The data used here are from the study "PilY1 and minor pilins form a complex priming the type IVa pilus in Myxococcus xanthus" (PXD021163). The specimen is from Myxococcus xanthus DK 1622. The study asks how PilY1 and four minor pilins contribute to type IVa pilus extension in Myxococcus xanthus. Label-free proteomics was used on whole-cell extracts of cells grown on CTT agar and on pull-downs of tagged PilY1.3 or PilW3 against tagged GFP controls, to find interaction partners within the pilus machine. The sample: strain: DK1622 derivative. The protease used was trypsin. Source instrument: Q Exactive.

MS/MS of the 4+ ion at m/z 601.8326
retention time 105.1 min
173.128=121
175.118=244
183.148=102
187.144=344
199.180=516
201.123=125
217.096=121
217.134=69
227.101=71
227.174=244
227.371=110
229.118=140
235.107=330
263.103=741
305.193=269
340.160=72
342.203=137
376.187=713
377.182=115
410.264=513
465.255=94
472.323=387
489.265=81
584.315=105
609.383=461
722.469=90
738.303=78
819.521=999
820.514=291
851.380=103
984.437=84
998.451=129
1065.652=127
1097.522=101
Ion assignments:
y1: 175.118
y4: 472.323
y5: 609.383
y5++: 305.193
y6: 722.469
y7: 819.521
y7++: 410.264
y9: 1065.652
b2: 263.103
b3: 376.187
b4: 489.265
a2: 235.107
int. LL-CO: 199.180
int. DL-CO: 201.123
int. LL: 227.174
int. DL: 229.118
int. DLL: 342.203
Possible identities:
1. FDLLLGEEGHEVFVPLHALLR: highly likely, 90%
Mods: none
Elemental formula: C113H174N28O30
Precursor error: +2.6 ppm
Explained intensity: 74%
Cleavages seen: 9 of 20
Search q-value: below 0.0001
Protein: Uncharacterized protein (MXAN_5793, Q1D093)
Protein positions: 358-378
Protein's organism: Myxococcus xanthus
Precursor neutral mass: 2403.301 Da
Order taken from the database: F1-D2, L5-V12, F13-V14, A18-L20